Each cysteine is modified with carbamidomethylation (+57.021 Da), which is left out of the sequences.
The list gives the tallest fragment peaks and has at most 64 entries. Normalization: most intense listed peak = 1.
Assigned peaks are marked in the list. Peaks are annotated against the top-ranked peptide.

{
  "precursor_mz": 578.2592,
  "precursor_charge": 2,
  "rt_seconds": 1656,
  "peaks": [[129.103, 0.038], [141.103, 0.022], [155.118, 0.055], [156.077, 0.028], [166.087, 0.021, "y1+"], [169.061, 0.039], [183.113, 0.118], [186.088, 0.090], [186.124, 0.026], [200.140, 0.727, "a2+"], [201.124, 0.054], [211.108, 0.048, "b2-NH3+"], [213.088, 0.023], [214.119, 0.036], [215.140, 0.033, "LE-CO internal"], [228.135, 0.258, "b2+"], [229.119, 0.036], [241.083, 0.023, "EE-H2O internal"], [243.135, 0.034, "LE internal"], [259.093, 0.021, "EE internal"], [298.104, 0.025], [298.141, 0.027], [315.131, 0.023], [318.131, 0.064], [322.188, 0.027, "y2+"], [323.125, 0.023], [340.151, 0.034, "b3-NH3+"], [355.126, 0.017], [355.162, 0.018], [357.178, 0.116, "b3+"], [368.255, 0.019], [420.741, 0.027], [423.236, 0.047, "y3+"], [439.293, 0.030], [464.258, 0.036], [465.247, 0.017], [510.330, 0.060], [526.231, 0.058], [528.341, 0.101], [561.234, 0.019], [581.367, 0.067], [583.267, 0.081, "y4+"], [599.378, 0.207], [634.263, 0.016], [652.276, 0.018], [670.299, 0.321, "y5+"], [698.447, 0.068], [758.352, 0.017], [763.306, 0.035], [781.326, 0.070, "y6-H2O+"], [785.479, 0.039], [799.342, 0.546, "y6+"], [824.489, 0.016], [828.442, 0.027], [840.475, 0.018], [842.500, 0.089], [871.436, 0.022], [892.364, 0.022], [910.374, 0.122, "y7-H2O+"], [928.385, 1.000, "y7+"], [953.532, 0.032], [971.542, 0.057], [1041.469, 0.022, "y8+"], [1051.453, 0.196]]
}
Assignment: NLEESCTRF [confident]
Calculated mass: 1154.5026 Da
Mass error: +1.1 ppm
Intensity explained: 63%
Precursor neutral mass: 1154.504 Da
Residues the ladder does not order: none

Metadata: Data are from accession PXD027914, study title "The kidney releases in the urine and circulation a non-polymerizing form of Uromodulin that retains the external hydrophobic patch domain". Derived from Homo sapiens. Sample details: method: Orbitrap Fusion Lumos, chymotrypsin digest, EThcD. Proteolysis was carried out with chymotrypsin. MS/MS fragmentation: HCD.